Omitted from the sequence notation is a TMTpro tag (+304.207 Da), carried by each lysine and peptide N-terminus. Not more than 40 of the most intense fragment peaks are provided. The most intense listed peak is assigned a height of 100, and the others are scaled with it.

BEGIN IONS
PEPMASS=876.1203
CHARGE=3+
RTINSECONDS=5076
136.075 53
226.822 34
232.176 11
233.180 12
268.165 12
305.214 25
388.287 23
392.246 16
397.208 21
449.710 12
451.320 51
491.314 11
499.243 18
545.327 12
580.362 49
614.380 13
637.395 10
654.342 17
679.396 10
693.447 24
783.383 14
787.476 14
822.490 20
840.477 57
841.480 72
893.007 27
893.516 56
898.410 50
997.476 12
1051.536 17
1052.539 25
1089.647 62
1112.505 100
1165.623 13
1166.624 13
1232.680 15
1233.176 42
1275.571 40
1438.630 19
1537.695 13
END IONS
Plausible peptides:
1) SFDEDVDYYVPVAEIEK 99%
Mods: only the fixed ones
Precursor mass error: +1.7 ppm
Matched intensity: 55%
Bond coverage: 13 of 16
Neutral mass: 2625.339 Da
Stretches of unproven order: F2-D3, P11-A13
Matched peaks: 136.075 [Imm-Y], 268.165 [internal-PVA], 305.214 [cleaved tag], 392.246 [b1], 397.208 [internal-PVAE], 451.320 [y1], 545.327 [y7(2+)], 580.362 [y2], 654.342 [b3], 693.447 [y3], 783.383 [b4], 822.490 [y4], 898.410 [b5], 997.476 [b6], 1089.647 [y7], 1112.505 [b7], 1275.571 [b8], 1438.630 [b9], 1537.695 [b10]

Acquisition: Protease used: trypsin. Data acquired on Orbitrap Fusion Lumos.